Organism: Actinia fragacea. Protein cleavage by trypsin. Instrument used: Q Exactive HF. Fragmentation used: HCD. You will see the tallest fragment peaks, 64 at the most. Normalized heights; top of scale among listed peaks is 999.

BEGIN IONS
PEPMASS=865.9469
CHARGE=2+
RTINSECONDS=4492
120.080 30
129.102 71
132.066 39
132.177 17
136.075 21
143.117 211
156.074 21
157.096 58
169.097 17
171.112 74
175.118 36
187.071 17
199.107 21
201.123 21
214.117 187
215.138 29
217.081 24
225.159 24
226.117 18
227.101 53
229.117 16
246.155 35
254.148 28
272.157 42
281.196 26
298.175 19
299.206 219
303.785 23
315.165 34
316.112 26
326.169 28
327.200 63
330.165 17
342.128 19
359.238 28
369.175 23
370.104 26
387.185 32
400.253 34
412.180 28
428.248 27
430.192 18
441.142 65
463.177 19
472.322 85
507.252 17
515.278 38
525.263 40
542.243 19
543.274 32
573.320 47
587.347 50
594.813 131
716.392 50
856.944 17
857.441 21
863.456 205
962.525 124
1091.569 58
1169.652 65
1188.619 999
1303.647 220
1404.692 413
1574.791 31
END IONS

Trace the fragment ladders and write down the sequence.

The neutral mass of the precursor (m/z 865.9469, 2+) is 1729.879 Da.

Beginning at water plus a proton (19.018), read the y ions from the C-terminus:
y1 175.118: +156.100 = R
y2 246.155: +71.037 = A
y3 359.238: +113.083 = L/I
y4 472.322: +113.084 = L/I
y5 587.347: +115.025 = D
y6 716.392: +129.045 = E
y7 863.456: +147.064 = F
y8 962.525: +99.069 = V
y9 1091.569: +129.044 = E
y10 1188.619: +97.050 = P
y11 1303.647: +115.028 = D
y12 1404.692: +101.045 = T
y14 1574.791: +170.099 = a gap (could be A + V, or G + L/I, in either order)
From the last y ion up to MH+: 156.10 = a gap (could be R, or G + V, in either order)

The b series is read from the N-terminus and starts from a proton (1.007):
b 157.096: +156.089 = a gap (could be R, or G + V, in either order)
b 214.117: +57.021 = G
b 327.200: +113.083 = L/I
b 428.248: +101.048 = T
b 543.274: +115.026 = D

These singly charged ions give only part of the sequence: <156.089>GLTDPEVFEDLLAR. Leu and Ile weigh the same, so both are written L.

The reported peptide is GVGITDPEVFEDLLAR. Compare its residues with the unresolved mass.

Gap 156.089 -> GV (156.090)
Its calculated mass is 1729.889 Da, and the precursor gives 1729.879.

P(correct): 0.99
Matched peaks: 175.118 y1, 246.155 y2, 359.238 y3, 472.322 y4, 587.347 y5, 716.392 y6, 863.456 y7, 962.525 y8, 1091.569 y9, 1188.619 y10, 594.813 y10²⁺, 1303.647 y11, 1404.692 y12, 1574.791 y14, 157.096 b2, 214.117 b3, 327.200 b4, 428.248 b5, 543.274 b6, 525.263 b6-H2O, 129.102 a2, 299.206 a4, 400.253 a5, 515.278 a6, 856.944 p-H2O²⁺, 857.441 p-NH3²⁺, 143.117 int. GI-CO, 171.112 int. GI, 199.107 int. PE-CO, 201.123 int. EV-CO, 215.138 int. IT, 217.081 int. TD, 227.101 int. PE, 229.117 int. EV, 254.148 int. GIT-H2O, 272.157 int. GIT, 326.169 int. PEV, 330.165 int. ITD, 342.128 int. DPE, 387.185 int. GITD, 120.080 Imm-F